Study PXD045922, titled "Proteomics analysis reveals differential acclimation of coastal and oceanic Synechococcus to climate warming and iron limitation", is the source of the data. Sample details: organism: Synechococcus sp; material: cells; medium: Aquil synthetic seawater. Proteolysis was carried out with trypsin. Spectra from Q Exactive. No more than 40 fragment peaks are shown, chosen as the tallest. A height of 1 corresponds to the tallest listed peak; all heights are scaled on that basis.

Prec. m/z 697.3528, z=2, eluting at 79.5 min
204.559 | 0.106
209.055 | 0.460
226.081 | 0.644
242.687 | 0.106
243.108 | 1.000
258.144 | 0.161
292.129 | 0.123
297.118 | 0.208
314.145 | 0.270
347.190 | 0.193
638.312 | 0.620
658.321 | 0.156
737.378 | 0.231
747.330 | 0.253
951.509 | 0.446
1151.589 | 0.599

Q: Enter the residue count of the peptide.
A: 12 residues in total.

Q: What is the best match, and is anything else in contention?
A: NQAETLVYQAEK
Match probability: 0.99

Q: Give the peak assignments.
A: {"226.081": "b2-NH3", "243.108": "b2", "258.144": "y2-H2O", "292.129": "YQ internal", "297.118": "b3-NH3", "314.145": "b3", "347.190": "y3", "638.312": "y5", "737.378": "y6", "951.509": "y8", "1151.589": "y10"}

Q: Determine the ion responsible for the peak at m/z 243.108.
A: The ion b2 accounts for m/z 243.108: the first 2 residues (NQ), charge 1+.

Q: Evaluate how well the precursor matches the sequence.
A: The calculated m/z comes out at 697.3515, for an error of +1.8 ppm.

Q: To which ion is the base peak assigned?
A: That's b2 at m/z 243.108, in other words the first 2 residues (NQ), charge 1+.